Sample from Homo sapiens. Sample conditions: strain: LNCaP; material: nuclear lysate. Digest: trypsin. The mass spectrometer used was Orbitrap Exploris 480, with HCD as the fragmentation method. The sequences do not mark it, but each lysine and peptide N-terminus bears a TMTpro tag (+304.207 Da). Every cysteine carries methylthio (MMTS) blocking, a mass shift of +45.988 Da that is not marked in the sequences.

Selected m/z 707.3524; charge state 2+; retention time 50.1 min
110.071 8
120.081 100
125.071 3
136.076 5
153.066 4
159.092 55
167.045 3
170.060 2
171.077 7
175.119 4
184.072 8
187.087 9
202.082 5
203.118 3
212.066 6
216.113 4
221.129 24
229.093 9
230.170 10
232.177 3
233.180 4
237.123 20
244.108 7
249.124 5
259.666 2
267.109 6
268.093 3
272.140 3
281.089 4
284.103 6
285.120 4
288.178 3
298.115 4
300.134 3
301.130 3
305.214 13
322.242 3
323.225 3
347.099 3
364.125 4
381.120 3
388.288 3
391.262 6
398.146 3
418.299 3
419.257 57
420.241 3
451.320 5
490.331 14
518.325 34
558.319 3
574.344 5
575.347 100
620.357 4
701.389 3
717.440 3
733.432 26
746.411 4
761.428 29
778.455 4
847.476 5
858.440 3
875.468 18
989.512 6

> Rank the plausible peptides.
NVGWNNSTFA (almost certain)

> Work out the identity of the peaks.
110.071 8 none
120.081 100 F immonium
125.071 3 none
136.076 5 none
153.066 4 none
159.092 55 W immonium
167.045 3 none
170.060 2 none
171.077 7 none
175.119 4 none
184.072 8 internal NS-H2O
187.087 9 none
202.082 5 internal NS
203.118 3 none
212.066 6 none
216.113 4 internal GW-CO
221.129 24 internal TF-CO
229.093 9 internal NN
230.170 10 none
232.177 3 none
233.180 4 none
237.123 20 y2
244.108 7 internal GW
249.124 5 internal TF
259.666 2 none
267.109 6 none
268.093 3 none
272.140 3 none
281.089 4 none
284.103 6 none
285.120 4 none
288.178 3 none
298.115 4 none
300.134 3 none
301.130 3 internal WN
305.214 13 intact tag
322.242 3 none
323.225 3 none
347.099 3 none
364.125 4 none
381.120 3 none
388.288 3 none
391.262 6 a1
398.146 3 none
418.299 3 none
419.257 57 b1
420.241 3 none
451.320 5 none
490.331 14 a2
518.325 34 b2
558.319 3 b3-NH3
574.344 5 none
575.347 100 b3
620.357 4 none
701.389 3 none
717.440 3 none
733.432 26 a4
746.411 4 none
761.428 29 b4
778.455 4 none
847.476 5 a5
858.440 3 b5-NH3
875.468 18 b5
989.512 6 b6

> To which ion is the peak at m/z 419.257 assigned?
m/z 419.257 = b1; the first residue (N), charge 1+.

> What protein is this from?
Macrophage migration inhibitory factor (MIF, P14174), residues 106 to 115.

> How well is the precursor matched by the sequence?
By calculation the m/z is 707.3577, which means an error of -7.5 ppm.